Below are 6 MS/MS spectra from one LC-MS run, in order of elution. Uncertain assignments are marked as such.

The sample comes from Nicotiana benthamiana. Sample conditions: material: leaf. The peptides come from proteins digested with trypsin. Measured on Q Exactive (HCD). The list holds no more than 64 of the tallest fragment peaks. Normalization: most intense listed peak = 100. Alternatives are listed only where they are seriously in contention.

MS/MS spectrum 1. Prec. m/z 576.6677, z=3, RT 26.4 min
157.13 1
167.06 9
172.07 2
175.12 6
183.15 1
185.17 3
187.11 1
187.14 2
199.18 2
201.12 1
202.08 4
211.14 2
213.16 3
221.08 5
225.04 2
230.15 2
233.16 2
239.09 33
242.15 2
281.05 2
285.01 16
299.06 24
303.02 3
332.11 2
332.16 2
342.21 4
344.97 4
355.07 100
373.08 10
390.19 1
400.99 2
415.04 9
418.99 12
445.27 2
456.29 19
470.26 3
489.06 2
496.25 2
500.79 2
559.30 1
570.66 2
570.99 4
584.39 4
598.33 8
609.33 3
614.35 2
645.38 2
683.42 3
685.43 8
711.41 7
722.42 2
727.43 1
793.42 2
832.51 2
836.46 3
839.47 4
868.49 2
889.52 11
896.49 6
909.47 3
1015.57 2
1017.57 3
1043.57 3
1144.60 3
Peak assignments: {"175.12": "y1 +R", "456.29": "y4 +PAI", "584.39": "y5 +K", "685.43": "y6 +T", "832.51": "y7 +F", "889.52": "y8 +G", "445.27": "y8++", "1017.57": "y9 +Q", "213.16": "b2 +VL", "598.33": "b5 +RDN", "711.41": "b6 +I", "839.47": "b7 +Q", "896.49": "b8 +G", "1043.57": "b9 +F", "1144.60": "b10 +T", "342.21": "y3-NH3", "500.79": "y9-NH3++", "185.17": "a2", "683.42": "a6", "1015.57": "a9", "570.66": "p-H2O+++", "570.99": "p-NH3+++"}
Ranked matches: {"VLRDNIQGFTKPAIR": 0.75}

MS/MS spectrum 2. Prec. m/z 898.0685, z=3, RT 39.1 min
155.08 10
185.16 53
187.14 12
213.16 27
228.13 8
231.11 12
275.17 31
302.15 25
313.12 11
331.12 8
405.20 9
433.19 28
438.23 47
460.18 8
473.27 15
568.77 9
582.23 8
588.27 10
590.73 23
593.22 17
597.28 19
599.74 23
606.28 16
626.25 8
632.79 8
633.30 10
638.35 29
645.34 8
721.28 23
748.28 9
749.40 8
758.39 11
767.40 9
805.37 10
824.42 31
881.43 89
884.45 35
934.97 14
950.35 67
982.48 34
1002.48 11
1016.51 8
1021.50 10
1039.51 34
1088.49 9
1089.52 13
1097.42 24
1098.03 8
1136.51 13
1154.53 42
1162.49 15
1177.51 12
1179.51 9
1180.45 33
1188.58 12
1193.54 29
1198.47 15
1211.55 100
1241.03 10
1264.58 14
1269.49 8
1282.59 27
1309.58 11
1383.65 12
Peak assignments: {"275.17": "y3 +GAK", "438.23": "y4 +Y", "638.35": "y6 +SI", "767.40": "y7 +E", "824.42": "y8 +G", "881.43": "y9 +G", "982.48": "y10 +T", "1039.51": "y11 +G", "1154.53": "y12 +N[Deamidated]", "1211.55": "y13 +G", "606.28": "y13++", "1282.59": "y14 +A", "1383.65": "y15 +T", "213.16": "b2 +VI", "645.34": "b6", "805.37": "b7 +C[Carbamidomethyl]", "1162.49": "b11", "1309.58": "b12 +F", "1021.50": "y11-H2O", "1136.51": "y12-H2O", "568.77": "y12-H2O++", "1193.54": "y13-H2O", "597.28": "y13-H2O++", "1264.58": "y14-H2O", "632.79": "y14-H2O++", "185.16": "a2", "155.08": "int(PG)", "302.15": "int(PGF)", "331.12": "int(GN[Deamidated]GT)", "433.19": "int(PGFM)", "593.22": "int(PGFMC[Carbamidomethyl])", "721.28": "int(PGFMC[Carbamidomethyl]Q)", "633.30": "y14-H2O++ isotope"}
Ranked matches: {"VIPGFMC[Carbamidomethyl]QGGDFTAGN[Deamidated]GTGGESIYGAK": 0.99}
Mods: carbamidomethylation on C7 and deamidation on N16
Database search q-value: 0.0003

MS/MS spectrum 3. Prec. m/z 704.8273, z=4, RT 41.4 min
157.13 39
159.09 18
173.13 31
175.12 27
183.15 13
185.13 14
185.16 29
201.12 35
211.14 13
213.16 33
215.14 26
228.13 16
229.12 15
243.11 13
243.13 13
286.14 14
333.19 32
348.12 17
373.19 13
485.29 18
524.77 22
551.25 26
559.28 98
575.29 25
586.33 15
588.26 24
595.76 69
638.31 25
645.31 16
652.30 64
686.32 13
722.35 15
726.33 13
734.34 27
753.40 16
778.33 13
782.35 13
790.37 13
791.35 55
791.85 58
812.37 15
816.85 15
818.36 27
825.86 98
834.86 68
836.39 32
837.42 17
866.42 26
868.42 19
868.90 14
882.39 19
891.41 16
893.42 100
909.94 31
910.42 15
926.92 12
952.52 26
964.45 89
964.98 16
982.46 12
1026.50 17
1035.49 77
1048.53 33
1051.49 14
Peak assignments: {"333.19": "y2 +WK", "559.28": "y4 +PE", "722.35": "y5 +Y", "836.39": "y6 +N", "893.42": "y7 +G", "964.45": "y8 +A", "1035.49": "y9 +A", "228.13": "b3 +IGG", "551.25": "b6 +AN[Deamidated]H", "595.76": "b12++", "652.30": "b13++ +L", "791.35": "b15++ +YD", "834.86": "b16++ +S", "891.41": "b17++ +I", "926.92": "b18++ +A", "782.35": "b15-H2O++", "825.86": "b16-H2O++", "882.39": "b17-H2O++", "157.13": "int(IA-CO)", "173.13": "int(SI-CO)", "185.13": "int(IA)", "201.12": "int(SI)", "229.12": "int(DL)", "243.11": "int(AGN)", "159.09": "imm. W", "791.85": "b15++ isotope"}
Ranked matches: {"IGGAN[Deamidated]HSHATQDLYDSIAAGNYPEWK": 0.65, "IGGANHSHATQ[Deamidated]DLYDSIAAGNYPEWK": 0.20}

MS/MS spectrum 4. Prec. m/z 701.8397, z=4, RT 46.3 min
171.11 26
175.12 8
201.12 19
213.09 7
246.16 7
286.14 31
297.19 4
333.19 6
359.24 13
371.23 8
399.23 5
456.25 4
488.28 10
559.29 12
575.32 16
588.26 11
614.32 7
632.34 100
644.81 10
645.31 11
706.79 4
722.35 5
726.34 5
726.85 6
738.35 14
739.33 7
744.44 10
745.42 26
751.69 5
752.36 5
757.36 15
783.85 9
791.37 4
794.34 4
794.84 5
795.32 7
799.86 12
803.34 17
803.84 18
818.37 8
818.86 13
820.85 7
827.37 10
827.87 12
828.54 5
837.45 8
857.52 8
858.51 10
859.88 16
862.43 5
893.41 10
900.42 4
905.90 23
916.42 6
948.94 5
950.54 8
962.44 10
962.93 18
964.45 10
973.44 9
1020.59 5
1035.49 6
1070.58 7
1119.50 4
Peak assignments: {"333.19": "y2 +WK", "559.29": "y4 +PE", "722.35": "y5 +Y", "893.41": "y7 +GN", "964.45": "y8 +A", "1035.49": "y9 +A", "757.36": "y13++", "818.37": "b16-H2O++", "818.86": "b16-NH3++"}
Ranked matches: {"VGGANHSHATKDLYDSIAAGNYPEWK as its M+3 isotope": 0.50, "VGGAN[Deamidated]HSHATKDLYDSIAAGNYPEWK as its M+2 isotope": 0.35}

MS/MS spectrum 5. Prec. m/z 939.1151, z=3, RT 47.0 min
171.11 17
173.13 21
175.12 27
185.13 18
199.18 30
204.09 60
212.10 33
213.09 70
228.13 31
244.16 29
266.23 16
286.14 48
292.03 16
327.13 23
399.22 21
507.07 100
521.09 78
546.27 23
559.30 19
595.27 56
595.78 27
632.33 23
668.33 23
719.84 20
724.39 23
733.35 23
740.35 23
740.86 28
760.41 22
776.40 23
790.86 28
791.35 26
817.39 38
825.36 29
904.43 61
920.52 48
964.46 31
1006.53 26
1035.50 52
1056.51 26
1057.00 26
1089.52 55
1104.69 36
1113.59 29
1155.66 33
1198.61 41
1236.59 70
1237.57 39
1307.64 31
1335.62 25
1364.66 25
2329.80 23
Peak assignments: {"817.39": "y8", "904.43": "y9 +S", "1089.52": "y11 +GQ", "1236.59": "y12 +F", "668.33": "y13++ +V", "1056.51": "y19++", "1006.53": "b9", "740.35": "b13++", "733.35": "y14-NH3++"}
Ranked matches: {"SGPYGQIFRPDNFVFGQSGAGNNWAK as its M+1 isotope": 0.55, "SGPYGQIFRPDN[Deamidated]FVFGQSGAGNNWAK": 0.25}

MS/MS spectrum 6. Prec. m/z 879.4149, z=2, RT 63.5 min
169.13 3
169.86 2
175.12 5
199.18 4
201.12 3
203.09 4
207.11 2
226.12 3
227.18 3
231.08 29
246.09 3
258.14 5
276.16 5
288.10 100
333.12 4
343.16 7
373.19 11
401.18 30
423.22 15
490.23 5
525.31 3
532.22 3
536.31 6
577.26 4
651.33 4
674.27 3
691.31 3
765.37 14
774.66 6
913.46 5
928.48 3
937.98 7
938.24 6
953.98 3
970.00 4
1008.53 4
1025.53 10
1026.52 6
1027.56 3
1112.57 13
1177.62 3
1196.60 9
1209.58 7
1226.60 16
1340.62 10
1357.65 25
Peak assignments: {"276.16": "y2 +EK", "423.22": "y3 +F", "536.31": "y4 +I", "651.33": "y5 +D", "765.37": "y6 +N", "1025.53": "y8 +FI", "1112.57": "y9 +S", "1226.60": "y10 +N", "1357.65": "y11 +M", "231.08": "b2 +[Formyl]-AM", "288.10": "b3 +G", "401.18": "b4 +I", "532.22": "b5 +M", "258.14": "y2-H2O", "1209.58": "y10-NH3", "1340.62": "y11-NH3", "203.09": "a2", "373.19": "a4", "246.09": "int(MN)", "333.12": "int(MNS)", "343.16": "int(IND)", "490.23": "int(FIND)"}
Ranked matches: {"[Formyl]-AMGIMNSFINDIFEK": 0.85}
Mods: formylation on the N-terminus
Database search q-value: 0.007